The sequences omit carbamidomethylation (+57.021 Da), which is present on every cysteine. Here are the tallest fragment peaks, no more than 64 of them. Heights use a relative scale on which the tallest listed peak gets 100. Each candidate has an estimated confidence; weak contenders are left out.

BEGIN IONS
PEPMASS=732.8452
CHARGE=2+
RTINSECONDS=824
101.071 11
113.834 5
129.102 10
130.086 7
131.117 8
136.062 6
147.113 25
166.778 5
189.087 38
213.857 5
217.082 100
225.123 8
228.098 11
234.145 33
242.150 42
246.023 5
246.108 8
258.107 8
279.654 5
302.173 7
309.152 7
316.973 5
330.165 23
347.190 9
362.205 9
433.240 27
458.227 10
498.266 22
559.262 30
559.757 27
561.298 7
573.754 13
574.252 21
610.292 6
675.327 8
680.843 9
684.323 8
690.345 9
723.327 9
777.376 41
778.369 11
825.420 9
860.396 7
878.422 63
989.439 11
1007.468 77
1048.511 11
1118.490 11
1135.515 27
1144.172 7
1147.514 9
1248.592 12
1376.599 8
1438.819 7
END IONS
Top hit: SELQETSEQAQSK
ID confidence: 0.99
Chemical formula: C58H97N17O27; Calculated monoisotopic mass: 1463.6740 Da; Intensity explained: 72%; Cleavages seen: 11 of 12
Labelled peaks: 217.08 -> b_2+; 1007.47 -> y_9+; 878.42 -> y_8+; 242.15 -> int(LQ); 777.38 -> y_7+; 189.09 -> a_2+; 234.15 -> y_2+; 559.26 -> y_10-H2O++; 433.24 -> y_4+; 1135.52 -> y_10+; 559.76 -> y_10-NH3++; 147.11 -> y_1+; 330.17 -> b_3+; 1248.59 -> y_11+; 989.44 -> y_9-H2O+; 1118.49 -> y_10-NH3+; 101.07 -> imm(Q); 129.10 -> y_1-H2O+; 458.23 -> b_4+; 362.21 -> y_3+; 690.35 -> y_6+; 258.11 -> int(QE); 302.17 -> a_3+; 561.30 -> y_5+; 130.09 -> y_1-NH3+

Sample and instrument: The sample under study is from Homo sapiens. Experimental condition: run type: fraction series; strain: Hep3B; material: cells; health: hepatocellular carcinoma; method: Q Exactive, data-dependent LC-MS/MS; fraction: fraction 13. The technique used to fragment the peptides was HCD.